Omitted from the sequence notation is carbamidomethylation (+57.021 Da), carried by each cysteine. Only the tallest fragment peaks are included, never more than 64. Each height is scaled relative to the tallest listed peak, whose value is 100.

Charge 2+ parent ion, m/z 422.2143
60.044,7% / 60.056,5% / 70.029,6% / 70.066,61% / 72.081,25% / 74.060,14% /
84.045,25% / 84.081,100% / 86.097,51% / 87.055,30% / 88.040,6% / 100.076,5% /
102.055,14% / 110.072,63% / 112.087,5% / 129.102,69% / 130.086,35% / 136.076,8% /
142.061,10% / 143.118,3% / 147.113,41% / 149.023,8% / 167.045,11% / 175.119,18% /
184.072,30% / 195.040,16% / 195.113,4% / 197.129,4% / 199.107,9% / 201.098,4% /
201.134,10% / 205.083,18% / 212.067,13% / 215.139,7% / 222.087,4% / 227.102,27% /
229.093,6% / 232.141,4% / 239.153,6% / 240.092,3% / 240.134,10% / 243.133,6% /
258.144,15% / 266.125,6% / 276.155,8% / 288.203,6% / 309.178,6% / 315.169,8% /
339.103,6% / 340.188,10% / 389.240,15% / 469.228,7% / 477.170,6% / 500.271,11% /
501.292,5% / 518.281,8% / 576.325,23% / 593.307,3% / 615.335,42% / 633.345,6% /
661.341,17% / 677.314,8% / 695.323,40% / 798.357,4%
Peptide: NNPELEK
Estimated probability: 0.98
Modifications: none
Formula: C35H58N10O14
Theoretical neutral mass: 842.4134 Da
Explained intensity: 53%
Backbone bonds with an ion: 5 of 6
Precursor neutral mass: 842.414 Da
Residues whose order the peaks leave open: none
Assigned peaks:
60.044,7% "unknown" / 60.056,5% "unknown" / 70.029,6% "unknown" / 70.066,61% "imm(P)" / 72.081,25% "unknown" / 74.060,14% "unknown" /
84.045,25% "imm(E-H2O)" / 84.081,100% "imm(K-NH3)" / 86.097,51% "imm(L/I)" / 87.055,30% "a1" / 88.040,6% "unknown" / 100.076,5% "unknown" /
102.055,14% "imm(E)" / 110.072,63% "unknown" / 112.087,5% "unknown" / 129.102,69% "y1-H2O" / 130.086,35% "y1-NH3" / 136.076,8% "unknown" /
142.061,10% "unknown" / 143.118,3% "unknown" / 147.113,41% "y1" / 149.023,8% "unknown" / 167.045,11% "unknown" / 175.119,18% "unknown" /
184.072,30% "unknown" / 195.040,16% "unknown" / 195.113,4% "unknown" / 197.129,4% "unknown" / 199.107,9% "unknown" / 201.098,4% "a2" /
201.134,10% "unknown" / 205.083,18% "unknown" / 212.067,13% "b2-NH3" / 215.139,7% "unknown" / 222.087,4% "unknown" / 227.102,27% "unknown" /
229.093,6% "b2" / 232.141,4% "unknown" / 239.153,6% "unknown" / 240.092,3% "unknown" / 240.134,10% "unknown" / 243.133,6% "unknown" /
258.144,15% "y2-H2O" / 266.125,6% "unknown" / 276.155,8% "y2" / 288.203,6% "unknown" / 309.178,6% "unknown" / 315.169,8% "unknown" /
339.103,6% "unknown" / 340.188,10% "int. PEL" / 389.240,15% "y3" / 469.228,7% "int. PELE" / 477.170,6% "unknown" / 500.271,11% "y4-H2O" /
501.292,5% "unknown" / 518.281,8% "y4" / 576.325,23% "unknown" / 593.307,3% "unknown" / 615.335,42% "y5" / 633.345,6% "unknown" /
661.341,17% "unknown" / 677.314,8% "unknown" / 695.323,40% "unknown" / 798.357,4% "unknown"

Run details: The material is from Schistosoma mansoni. Experimental condition: material: male head; time: adult, 45 days after mouse infection; sex: male. The digestion used trypsin.